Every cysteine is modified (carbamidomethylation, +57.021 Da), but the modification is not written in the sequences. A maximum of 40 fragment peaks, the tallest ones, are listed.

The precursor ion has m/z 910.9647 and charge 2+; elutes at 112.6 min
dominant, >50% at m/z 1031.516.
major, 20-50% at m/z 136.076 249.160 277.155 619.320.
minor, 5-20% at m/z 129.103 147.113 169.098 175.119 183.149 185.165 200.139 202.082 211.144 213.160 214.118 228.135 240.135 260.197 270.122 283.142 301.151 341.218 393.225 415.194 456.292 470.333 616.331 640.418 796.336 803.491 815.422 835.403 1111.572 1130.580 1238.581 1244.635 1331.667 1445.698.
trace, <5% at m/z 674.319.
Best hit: LYVNSNVPVSEPEFAR, probability 99%
Mods: none
Mass error: +2.4 ppm
Matched intensity: 62%
Cleavages seen: 10 of 15
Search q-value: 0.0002
Protein's organism: Caenorhabditis elegans
Neutral mass: 1819.915 Da
Stretches of unproven order: L1-Y2, P8-V9, S10-E11, P12-E13, F14-A15
Peak assignments: imm(Y) = 136.08 | y1 = 175.12 | internal NS = 202.08 | internal VN = 214.12 | a2 = 249.16 | b2 = 277.16 | internal VNS-18 = 283.14 | internal VNS = 301.15 | y3 = 393.23 | internal VNSN = 415.19 | y5 = 619.32 | b6-17 = 674.32 | y7 = 835.40 | y9 = 1031.52 | y10 = 1130.58 | y11 = 1244.64 | y12 = 1331.67 | y13 = 1445.70

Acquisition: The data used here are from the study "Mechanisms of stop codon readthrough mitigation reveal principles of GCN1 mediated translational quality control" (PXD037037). Species listed for the study: Caenorhabditis elegans and Homo sapiens. The proteins underwent trypsin digestion. Peptides were fragmented with HCD and the spectra were recorded on Q Exactive HF.